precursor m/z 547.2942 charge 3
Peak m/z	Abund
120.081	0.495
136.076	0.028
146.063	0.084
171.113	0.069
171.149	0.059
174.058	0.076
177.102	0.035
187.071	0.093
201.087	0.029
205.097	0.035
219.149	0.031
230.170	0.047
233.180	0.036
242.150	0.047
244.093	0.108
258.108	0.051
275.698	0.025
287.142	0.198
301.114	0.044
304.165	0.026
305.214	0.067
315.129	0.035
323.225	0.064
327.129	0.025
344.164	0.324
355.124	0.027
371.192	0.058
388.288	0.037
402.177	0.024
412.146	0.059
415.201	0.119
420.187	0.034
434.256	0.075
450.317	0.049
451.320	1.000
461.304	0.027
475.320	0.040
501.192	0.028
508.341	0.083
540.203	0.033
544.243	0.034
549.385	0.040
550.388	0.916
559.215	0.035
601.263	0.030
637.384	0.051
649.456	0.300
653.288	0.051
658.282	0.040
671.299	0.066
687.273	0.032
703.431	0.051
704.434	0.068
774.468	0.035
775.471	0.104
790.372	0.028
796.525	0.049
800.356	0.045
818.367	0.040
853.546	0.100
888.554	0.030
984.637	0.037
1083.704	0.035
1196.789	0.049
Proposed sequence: (ac)-MLGAEGGEGFVVK(tmtpro), probability 99%
Chemical formula: C67[13C]7H119N15[15N]2O22S
Monoisotopic mass: 1638.8612 Da
Precursor mass error: -0.3 ppm
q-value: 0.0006
Neutral mass: 1638.861 Da
Order not fixed by the main ion series: none
Assigned peaks: 120.081 -> immonium F, 146.063 -> a_1, 171.113 -> int. LG, 174.058 -> b_1, 177.102 -> int. GF-28, 187.071 -> int. EG, 201.087 -> int. AE, 205.097 -> int. GF, 242.150 -> int. LGA, 244.093 -> int. EGG, 258.108 -> int. GAE, 275.698 -> y_2^2, 287.142 -> b_2, 301.114 -> int. GGEG, 304.165 -> int. GFV, 305.214 -> cleaved tag, 315.129 -> int. GAEG, 344.164 -> b_3, 371.192 -> int. LGAE, 415.201 -> b_4, 451.320 -> y_1, 544.243 -> b_5, 550.388 -> y_2, 601.263 -> b_6, 649.456 -> y_3, 658.282 -> b_7, 796.525 -> y_4, 853.546 -> y_5

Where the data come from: Sample from Rattus norvegicus. Sample details: material: hippocampus; time: aged (70 weeks old at start); tmt mix: ethanol gavage and water gavage rats; fraction: 19. Digestion was done with trypsin. Measured on Q Exactive HF.